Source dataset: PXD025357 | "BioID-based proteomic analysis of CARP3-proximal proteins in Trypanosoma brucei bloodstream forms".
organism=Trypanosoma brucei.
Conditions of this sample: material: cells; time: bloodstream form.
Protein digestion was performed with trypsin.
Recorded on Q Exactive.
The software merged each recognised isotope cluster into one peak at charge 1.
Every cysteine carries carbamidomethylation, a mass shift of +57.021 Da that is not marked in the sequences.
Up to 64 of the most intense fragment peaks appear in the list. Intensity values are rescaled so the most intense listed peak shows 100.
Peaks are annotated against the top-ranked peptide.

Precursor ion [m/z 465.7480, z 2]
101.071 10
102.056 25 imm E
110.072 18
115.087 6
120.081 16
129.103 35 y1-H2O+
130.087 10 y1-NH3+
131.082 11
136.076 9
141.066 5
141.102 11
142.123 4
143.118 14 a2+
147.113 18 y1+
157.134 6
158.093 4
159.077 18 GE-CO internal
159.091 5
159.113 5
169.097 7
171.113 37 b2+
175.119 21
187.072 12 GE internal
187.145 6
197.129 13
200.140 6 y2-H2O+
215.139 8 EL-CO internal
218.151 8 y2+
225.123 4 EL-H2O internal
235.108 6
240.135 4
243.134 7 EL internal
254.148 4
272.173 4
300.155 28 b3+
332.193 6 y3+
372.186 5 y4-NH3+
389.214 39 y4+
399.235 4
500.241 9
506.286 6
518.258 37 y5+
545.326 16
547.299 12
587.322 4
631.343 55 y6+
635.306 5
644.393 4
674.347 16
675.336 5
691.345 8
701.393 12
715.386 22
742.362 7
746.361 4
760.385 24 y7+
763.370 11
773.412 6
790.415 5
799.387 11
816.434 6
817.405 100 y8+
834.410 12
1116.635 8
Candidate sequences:
* LGELEGNAK [0.99]
Modifications: none
Theoretical neutral mass: 929.4818 Da
Mass error: -0.4 ppm
Share of listed intensity explained: 58%
Protein match: Variant surface glycoprotein MITAT 1.2 (P26332)
Position in protein: 360-368
Taxon: Trypanosoma brucei
Observed mass: 929.481 Da